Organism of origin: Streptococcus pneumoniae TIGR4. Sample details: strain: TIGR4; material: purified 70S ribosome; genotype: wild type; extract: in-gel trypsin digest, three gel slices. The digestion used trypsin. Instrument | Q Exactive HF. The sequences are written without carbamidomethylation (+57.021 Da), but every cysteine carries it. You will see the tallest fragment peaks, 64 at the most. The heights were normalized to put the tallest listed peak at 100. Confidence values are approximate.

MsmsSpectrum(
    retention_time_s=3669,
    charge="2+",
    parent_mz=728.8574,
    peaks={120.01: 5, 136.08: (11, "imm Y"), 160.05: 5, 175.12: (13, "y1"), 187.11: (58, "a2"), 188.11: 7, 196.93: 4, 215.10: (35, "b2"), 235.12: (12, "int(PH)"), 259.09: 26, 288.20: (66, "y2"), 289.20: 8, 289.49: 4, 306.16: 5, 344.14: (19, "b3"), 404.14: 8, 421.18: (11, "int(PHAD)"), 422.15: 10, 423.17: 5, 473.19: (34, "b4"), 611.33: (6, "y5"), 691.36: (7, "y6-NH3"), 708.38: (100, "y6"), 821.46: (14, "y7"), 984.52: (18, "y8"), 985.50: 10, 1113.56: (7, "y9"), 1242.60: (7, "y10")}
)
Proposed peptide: DVEEYIPHADLR, firm, 99%
Formula: C64H97N17O22; Calculated mass: 1455.6994 Da; Mass error: +0.6 ppm; Matched intensity: 81%; Cleavages seen: 8 of 11; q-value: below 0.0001; Protein match: Small ribosomal subunit protein uS9 (rpsI, Q97SN4); Residues: 34-45; Stretches of unproven order: D1-V2, H8-D10